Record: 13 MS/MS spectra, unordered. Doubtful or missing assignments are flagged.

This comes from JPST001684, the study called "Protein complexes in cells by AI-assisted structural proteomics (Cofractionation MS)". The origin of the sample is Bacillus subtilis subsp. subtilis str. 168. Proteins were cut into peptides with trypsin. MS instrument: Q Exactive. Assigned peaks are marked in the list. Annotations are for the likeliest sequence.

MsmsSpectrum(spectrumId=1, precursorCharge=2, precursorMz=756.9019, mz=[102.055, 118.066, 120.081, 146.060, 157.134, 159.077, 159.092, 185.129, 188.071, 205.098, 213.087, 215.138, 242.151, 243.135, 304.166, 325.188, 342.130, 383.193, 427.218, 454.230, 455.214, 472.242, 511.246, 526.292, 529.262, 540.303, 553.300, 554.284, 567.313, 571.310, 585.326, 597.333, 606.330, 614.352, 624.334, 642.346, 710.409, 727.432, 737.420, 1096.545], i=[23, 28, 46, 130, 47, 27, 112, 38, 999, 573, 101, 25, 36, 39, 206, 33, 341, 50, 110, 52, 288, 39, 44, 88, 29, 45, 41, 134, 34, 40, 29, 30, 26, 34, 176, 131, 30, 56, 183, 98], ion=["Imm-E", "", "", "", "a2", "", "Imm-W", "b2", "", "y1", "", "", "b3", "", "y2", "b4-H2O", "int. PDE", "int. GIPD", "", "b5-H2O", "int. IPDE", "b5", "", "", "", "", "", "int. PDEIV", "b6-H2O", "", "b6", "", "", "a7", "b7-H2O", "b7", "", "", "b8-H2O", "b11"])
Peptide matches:
1. ALGTELGIPDEIVW: confident
Modifications: none | Cleavages seen: 8 of 13 | From protein: GMP synthase [glutamine-hydrolyzing] (guaA, P29727)

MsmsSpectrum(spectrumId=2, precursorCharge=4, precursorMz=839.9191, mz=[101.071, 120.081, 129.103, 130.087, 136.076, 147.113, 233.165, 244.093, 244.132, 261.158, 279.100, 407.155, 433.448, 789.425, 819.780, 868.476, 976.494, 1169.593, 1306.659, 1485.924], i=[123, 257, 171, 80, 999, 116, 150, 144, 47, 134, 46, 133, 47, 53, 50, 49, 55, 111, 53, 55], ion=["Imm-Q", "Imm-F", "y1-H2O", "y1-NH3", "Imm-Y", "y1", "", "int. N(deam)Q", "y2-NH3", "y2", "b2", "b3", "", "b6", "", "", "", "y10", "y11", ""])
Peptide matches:
1. YN(deam)QLLRIEDQLAETAQYHGINSFYNLNK: probable
Modifications: deamidation on N2 | Cleavages seen: 7 of 27 | From protein: Enolase (eno, P37869)

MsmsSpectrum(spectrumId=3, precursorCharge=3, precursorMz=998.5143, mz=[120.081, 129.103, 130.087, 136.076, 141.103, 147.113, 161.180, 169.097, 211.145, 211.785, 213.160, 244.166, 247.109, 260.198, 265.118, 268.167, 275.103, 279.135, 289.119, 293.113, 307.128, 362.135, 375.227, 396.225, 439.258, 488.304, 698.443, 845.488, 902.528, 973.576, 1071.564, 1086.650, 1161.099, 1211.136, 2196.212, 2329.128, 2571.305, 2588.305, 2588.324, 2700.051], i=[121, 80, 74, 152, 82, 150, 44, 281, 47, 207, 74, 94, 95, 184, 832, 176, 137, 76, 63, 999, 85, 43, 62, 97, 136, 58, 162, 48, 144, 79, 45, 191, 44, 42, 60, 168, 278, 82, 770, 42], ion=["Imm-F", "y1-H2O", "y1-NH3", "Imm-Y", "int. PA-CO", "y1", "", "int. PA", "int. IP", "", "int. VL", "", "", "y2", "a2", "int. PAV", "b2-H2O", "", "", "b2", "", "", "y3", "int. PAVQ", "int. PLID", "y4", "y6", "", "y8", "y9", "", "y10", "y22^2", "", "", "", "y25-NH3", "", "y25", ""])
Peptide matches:
1. EYIPAVQAGLEDALENGVLAGFPLIDIK with a calcium ion in place of two protons (+37.947 Da) (unlocalised): possible

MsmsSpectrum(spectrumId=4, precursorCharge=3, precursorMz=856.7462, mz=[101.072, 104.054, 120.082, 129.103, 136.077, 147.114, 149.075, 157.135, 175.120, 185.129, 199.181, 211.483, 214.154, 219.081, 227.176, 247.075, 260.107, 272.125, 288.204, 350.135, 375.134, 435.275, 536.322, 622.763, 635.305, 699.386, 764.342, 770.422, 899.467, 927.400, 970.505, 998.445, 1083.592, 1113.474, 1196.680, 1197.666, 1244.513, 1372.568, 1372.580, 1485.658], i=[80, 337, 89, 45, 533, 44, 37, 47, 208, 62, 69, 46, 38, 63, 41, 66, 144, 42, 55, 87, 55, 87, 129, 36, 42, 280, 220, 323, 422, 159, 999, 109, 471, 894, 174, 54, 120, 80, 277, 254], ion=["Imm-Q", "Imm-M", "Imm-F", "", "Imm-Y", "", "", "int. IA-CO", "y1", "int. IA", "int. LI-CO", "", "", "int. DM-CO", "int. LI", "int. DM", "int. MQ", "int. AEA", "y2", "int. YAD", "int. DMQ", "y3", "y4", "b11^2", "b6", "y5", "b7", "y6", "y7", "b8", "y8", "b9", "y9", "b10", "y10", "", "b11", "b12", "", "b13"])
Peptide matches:
1. MVHN(-nh3)GIEYADMQLIAEAYTFLR: likely

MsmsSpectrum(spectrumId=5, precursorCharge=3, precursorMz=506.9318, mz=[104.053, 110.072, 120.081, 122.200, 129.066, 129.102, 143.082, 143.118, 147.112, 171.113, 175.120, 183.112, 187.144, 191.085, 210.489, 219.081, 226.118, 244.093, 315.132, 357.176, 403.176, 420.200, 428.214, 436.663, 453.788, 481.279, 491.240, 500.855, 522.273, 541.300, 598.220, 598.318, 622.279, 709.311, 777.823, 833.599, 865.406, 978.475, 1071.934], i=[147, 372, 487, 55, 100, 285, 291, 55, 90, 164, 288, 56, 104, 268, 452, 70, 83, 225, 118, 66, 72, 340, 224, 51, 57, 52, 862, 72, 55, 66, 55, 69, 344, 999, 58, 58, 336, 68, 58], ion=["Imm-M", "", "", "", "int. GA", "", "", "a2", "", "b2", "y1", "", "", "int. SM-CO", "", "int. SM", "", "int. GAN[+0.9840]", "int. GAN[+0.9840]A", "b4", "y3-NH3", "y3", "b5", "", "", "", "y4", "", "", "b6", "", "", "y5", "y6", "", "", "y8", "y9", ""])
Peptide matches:
1. LGAN[+0.9840]AILGVSMAC[+71.0371]AR: probable
From protein: Enolase (eno, P37869)

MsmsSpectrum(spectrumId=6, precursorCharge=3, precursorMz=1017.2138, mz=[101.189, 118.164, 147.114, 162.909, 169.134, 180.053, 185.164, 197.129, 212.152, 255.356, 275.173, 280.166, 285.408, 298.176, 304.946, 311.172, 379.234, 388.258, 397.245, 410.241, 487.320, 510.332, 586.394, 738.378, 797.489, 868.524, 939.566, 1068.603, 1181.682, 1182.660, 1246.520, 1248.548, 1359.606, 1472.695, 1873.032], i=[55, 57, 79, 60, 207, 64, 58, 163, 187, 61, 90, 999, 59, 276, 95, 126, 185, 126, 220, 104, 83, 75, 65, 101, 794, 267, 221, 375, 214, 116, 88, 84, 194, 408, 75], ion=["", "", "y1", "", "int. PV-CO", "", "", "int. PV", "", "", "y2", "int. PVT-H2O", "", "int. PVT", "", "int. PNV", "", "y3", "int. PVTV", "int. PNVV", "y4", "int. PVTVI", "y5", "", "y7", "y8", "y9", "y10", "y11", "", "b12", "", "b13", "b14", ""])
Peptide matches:
1. IGMTQVFAEN(-nh3)GDLIPVTVIEAAPNVVLQK: unlikely
2. IGMTQ(-nh3)VFAENGDLIPVTVIEAAPNVVLQK: unlikely
Positional isomers that this scan does not fully resolve.

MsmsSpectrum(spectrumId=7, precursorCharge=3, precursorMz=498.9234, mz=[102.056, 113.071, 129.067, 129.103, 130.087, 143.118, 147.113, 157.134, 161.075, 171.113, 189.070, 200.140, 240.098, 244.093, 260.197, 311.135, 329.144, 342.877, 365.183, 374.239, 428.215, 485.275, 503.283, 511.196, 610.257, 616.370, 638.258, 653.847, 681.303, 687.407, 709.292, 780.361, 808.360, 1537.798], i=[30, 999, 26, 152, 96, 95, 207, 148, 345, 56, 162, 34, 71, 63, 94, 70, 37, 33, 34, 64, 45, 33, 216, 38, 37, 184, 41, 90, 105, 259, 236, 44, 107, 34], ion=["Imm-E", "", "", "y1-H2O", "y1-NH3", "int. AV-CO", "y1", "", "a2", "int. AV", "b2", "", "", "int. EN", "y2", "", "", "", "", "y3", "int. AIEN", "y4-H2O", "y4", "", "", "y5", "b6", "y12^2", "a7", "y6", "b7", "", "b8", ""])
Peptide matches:
1. GMEQAVAVAIENLK + a sodium ion in place of a proton (+21.982 Da) (site open): probable

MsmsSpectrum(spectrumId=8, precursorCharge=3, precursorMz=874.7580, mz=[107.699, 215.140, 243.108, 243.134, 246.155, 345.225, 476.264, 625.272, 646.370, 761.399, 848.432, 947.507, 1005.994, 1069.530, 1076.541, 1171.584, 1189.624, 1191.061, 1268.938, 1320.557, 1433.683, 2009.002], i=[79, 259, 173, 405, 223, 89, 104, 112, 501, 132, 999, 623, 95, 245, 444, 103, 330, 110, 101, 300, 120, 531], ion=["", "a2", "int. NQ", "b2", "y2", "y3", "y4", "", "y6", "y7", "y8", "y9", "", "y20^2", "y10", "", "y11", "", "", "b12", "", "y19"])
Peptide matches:
1. IENQEGVDNIDAILEVSDGLMVAR and a sodium ion in place of a proton (+21.982 Da), position not fixed by the fragments: probable
From protein: Pyruvate kinase (pyk, P80885)

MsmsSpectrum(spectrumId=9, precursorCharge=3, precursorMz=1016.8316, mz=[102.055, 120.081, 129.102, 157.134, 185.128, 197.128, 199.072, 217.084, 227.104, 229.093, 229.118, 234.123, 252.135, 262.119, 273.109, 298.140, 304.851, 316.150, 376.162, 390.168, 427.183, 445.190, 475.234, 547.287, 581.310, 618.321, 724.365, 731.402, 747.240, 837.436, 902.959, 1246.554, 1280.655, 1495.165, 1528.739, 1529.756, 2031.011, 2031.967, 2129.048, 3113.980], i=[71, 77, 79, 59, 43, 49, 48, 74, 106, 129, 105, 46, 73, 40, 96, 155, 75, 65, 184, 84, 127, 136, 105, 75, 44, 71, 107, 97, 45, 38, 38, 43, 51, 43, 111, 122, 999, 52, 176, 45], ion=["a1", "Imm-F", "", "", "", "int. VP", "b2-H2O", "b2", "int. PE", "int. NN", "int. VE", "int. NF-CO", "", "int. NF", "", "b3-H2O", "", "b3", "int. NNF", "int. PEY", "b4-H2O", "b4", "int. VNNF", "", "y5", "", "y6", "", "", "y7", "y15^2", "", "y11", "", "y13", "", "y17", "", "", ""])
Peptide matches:
1. ESVEVNNFVPEYLTFDAEKLE(me)GTFTR: possible

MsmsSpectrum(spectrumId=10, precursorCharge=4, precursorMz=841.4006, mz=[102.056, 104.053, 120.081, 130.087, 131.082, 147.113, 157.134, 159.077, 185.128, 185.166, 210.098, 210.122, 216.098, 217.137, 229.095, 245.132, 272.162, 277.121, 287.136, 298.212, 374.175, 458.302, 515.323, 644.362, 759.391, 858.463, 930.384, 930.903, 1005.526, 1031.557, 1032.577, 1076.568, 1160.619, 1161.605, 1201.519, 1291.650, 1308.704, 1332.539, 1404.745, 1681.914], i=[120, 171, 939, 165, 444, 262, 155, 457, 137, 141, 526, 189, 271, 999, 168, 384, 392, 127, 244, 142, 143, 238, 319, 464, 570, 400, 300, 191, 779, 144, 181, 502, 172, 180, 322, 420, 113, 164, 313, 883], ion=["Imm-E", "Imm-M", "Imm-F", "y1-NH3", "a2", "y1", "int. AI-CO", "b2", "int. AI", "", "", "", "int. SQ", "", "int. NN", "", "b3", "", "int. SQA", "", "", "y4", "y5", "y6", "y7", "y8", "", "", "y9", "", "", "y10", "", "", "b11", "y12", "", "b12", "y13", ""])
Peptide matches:
1. SAIAN(deam)AEHNYEMDANNLVISQAFVDEGPTLK: possible
2. SAIANAEHN(deam)YEMDANNLVISQAFVDEGPTLK: possible
Positional isomers that this scan does not fully resolve.
From protein: Large ribosomal subunit protein uL22 (rplV, P42060)

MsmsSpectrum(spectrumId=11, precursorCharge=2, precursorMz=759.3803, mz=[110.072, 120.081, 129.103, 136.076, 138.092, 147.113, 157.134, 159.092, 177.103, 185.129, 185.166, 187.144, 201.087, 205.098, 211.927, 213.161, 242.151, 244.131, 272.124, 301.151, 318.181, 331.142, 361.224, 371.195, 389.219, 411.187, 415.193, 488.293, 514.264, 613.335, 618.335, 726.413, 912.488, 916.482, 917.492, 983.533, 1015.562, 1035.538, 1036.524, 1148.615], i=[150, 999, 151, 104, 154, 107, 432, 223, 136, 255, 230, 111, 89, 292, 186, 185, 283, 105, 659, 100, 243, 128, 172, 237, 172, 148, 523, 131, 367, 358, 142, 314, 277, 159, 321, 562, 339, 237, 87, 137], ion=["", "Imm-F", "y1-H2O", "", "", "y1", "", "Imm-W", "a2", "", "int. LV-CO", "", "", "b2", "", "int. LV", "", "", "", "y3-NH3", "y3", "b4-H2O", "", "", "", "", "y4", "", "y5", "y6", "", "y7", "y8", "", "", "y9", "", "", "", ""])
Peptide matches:
1. FGSGWAWLVVN(-nh3)NGK: possible
2. FGSGWAWLVVNN(-nh3)GK: unlikely
Positional isomers that this scan does not fully resolve.

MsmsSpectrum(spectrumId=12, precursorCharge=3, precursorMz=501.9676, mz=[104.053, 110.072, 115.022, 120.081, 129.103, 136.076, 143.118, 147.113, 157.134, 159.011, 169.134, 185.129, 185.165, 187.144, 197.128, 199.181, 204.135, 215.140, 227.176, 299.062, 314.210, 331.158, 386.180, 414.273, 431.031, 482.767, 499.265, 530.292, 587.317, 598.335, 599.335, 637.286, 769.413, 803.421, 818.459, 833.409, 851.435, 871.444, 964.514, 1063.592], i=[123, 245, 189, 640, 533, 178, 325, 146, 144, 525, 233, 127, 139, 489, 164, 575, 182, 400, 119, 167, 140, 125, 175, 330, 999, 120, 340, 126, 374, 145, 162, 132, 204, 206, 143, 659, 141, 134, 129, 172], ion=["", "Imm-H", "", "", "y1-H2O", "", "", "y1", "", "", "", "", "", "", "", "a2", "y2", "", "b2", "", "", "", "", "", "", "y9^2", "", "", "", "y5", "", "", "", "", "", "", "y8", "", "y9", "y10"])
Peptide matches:
1. LITLVIE(-h2o)AAHKEGK: unlikely

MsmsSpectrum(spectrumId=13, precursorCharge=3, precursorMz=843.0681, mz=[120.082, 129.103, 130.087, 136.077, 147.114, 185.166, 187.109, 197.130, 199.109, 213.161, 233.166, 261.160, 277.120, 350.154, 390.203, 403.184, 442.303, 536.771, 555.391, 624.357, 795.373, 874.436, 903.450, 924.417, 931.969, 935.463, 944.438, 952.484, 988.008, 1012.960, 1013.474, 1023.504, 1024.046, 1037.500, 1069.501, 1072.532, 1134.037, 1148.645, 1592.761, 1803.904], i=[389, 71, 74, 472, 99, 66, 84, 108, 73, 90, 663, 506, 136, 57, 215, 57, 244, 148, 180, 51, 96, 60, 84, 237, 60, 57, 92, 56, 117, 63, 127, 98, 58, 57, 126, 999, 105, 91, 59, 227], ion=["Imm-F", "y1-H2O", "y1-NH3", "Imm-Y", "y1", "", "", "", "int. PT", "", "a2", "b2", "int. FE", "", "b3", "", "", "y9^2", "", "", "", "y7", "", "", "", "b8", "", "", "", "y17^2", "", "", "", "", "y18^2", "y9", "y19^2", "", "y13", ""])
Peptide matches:
1. IFELM(ox)DAVDEYIPTPERDTEK: probable
Modifications: oxidation on M5 | Cleavages seen: 7 of 20 | From protein: Elongation factor Tu (tuf, P33166)